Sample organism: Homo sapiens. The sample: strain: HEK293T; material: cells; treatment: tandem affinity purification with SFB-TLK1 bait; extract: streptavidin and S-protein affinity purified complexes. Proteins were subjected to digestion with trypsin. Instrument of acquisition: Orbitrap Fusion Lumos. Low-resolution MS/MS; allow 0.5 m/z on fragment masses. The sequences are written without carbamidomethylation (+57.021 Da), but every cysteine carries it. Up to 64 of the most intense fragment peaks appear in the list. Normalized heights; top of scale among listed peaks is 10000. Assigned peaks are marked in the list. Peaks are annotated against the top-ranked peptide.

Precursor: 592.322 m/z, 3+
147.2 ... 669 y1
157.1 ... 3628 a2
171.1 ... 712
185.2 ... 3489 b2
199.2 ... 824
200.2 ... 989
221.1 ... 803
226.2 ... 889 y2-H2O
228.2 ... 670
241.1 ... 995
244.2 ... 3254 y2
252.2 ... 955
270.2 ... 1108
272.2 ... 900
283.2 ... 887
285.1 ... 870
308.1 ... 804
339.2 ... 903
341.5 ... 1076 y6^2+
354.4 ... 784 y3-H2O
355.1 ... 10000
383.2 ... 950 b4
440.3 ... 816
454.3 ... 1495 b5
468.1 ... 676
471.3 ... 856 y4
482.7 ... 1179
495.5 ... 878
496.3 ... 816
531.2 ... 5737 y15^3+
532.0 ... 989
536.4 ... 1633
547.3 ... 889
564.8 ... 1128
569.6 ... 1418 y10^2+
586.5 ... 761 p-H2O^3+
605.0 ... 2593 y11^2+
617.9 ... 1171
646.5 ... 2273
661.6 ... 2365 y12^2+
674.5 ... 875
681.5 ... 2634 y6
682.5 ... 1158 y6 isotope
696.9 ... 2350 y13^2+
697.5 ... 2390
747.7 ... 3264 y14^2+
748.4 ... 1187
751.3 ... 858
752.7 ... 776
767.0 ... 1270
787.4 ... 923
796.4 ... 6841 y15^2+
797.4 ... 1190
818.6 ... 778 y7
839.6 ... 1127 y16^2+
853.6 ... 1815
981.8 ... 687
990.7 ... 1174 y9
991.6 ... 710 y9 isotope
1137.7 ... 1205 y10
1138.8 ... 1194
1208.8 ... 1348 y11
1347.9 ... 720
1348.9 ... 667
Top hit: PSPTALAFGDHPIVQPK - almost certain
Mods: none
Monoisotopic mass: 1773.9414 Da
Intensity explained: 52%
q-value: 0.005
Protein match: Serine/threonine-protein kinase tousled-like 1 (TLK1, Q9UKI8)
Protein positions: 189-205
Neutral mass: 1773.944 Da
Residues the ladder does not order: G9-D10, P12-I13, V14-Q15